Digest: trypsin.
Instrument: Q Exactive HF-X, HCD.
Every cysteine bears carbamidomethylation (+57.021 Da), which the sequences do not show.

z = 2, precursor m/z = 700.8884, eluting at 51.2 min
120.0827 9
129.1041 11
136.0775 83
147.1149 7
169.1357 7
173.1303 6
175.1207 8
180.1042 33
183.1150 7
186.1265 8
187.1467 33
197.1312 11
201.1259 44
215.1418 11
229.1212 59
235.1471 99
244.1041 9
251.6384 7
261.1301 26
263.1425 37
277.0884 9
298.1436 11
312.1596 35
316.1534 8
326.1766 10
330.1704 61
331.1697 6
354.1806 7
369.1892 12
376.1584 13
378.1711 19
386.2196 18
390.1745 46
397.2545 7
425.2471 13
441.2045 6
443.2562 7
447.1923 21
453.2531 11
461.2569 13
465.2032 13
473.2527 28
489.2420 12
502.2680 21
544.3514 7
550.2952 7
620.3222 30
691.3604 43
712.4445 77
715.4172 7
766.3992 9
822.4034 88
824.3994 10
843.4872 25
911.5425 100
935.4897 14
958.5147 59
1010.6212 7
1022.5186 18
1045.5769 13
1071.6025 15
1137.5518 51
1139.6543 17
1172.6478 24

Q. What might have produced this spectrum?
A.
#1 VETIDMPAANVLK (99%)

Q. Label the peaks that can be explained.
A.
m/z 129.1041: y1-18
m/z 147.1149: y1
m/z 201.1259: a2
m/z 229.1212: b2
m/z 312.1596: b3-18
m/z 330.1704: b3
m/z 354.1806: int PAAN
m/z 425.2471: b4-18
m/z 443.2562: b4
m/z 453.2531: int PAANV
m/z 544.3514: y5
m/z 712.4445: y7
m/z 843.4872: y8
m/z 958.5147: y9
m/z 1071.6025: y10
m/z 1172.6478: y11
Likely interfering peptide: YVDSIMAFSPNR (2+, m/z 700.34): y1 175.1207, b2 263.1425, b3 378.1711, y3 386.2196, b4 465.2032, y4 473.2527, y5 620.3222, y6 691.3604, y7 822.4034, y8 935.4897, y9 1022.5186, y10 1137.5518